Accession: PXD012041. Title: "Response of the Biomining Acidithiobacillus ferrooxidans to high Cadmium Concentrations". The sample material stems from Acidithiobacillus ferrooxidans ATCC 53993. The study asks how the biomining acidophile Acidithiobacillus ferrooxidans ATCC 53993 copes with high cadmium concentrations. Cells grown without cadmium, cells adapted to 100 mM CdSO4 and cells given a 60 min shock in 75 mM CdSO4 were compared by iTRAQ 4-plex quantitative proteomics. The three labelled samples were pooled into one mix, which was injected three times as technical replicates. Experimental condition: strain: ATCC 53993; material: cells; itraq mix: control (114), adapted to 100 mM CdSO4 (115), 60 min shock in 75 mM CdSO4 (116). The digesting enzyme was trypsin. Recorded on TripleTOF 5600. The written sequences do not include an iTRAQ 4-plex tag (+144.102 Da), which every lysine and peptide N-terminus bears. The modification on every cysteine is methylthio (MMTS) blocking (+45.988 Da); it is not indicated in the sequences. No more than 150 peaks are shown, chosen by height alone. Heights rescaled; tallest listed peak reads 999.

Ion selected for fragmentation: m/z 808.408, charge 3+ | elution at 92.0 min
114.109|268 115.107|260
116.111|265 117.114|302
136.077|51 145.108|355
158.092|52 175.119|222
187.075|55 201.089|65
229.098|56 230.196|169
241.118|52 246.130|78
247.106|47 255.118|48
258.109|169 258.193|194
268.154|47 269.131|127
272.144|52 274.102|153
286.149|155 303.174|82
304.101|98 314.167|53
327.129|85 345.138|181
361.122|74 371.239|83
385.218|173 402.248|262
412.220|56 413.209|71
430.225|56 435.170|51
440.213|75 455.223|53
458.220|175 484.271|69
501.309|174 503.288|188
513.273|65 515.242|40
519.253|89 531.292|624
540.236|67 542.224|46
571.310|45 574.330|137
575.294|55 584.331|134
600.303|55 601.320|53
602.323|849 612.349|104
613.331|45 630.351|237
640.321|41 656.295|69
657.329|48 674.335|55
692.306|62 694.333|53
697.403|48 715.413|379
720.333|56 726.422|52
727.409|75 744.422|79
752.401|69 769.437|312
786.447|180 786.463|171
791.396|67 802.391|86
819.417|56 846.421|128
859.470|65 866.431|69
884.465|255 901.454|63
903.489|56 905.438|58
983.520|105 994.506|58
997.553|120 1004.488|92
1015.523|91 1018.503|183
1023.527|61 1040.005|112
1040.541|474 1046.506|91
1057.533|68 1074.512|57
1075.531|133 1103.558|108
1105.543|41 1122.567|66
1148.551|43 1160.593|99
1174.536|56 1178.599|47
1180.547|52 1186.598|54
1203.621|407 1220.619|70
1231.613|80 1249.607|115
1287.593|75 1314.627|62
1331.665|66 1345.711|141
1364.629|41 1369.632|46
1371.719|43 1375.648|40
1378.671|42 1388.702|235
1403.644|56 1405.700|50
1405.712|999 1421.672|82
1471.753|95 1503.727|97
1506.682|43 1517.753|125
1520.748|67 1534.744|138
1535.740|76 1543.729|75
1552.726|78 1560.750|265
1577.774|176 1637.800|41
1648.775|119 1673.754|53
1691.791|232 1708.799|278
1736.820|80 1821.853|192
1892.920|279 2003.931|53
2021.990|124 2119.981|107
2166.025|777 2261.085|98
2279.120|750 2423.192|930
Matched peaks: tag reporter = 114.11, tag reporter = 115.11, tag reporter = 116.11, tag reporter = 117.11, imm. Y = 136.08, cleaved tag = 145.11, y1-NH3 = 158.09, y1 = 175.12, internal EA = 201.09, a1 = 230.20, internal GEA = 258.11, b1 = 258.19, internal SGE = 274.10, y2-NH3 = 286.15, y2 = 303.17, internal SGEA = 345.14, y3-NH3 = 385.22, b3 = 402.25, y4 = 501.31, b4-H2O = 513.27, b4 = 531.29, a5 = 574.33, b5 = 602.32, y5-H2O = 612.35, y5-NH3 = 613.33, y5 = 630.35, b6-H2O = 697.40, b6 = 715.41, y6-NH3 = 769.44, y6 = 786.46, p-H2O+++ = 802.39, y7-NH3 = 884.47, b8 = 903.49, y8-NH3 = 983.52, b9 = 1018.50, y19++ = 1040.01, y9-NH3 = 1040.54, b10-H2O = 1057.53, y20-H2O++ = 1074.51, b10 = 1075.53, y10-NH3 = 1203.62, y10 = 1220.62, y11-NH3 = 1331.67, y12-NH3 = 1388.70, y12 = 1405.71, y13-NH3 = 1503.73, y13 = 1520.75, y14-NH3 = 1560.75, y14 = 1577.77, y15-NH3 = 1691.79, y15 = 1708.80, y17 = 1892.92, b18-H2O = 2003.93, b18 = 2021.99, y20 = 2166.03
Likeliest peptide: LSGEALMGDGQYGVDREVVQR
Confidence: near certain, 99%
Modified residues: only the fixed ones | Matched intensity: 58% | Backbone bonds with an ion: 17 of 20 | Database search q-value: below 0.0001 | Species: Acidithiobacillus ferrooxidans | Order taken from the database: Y12-D15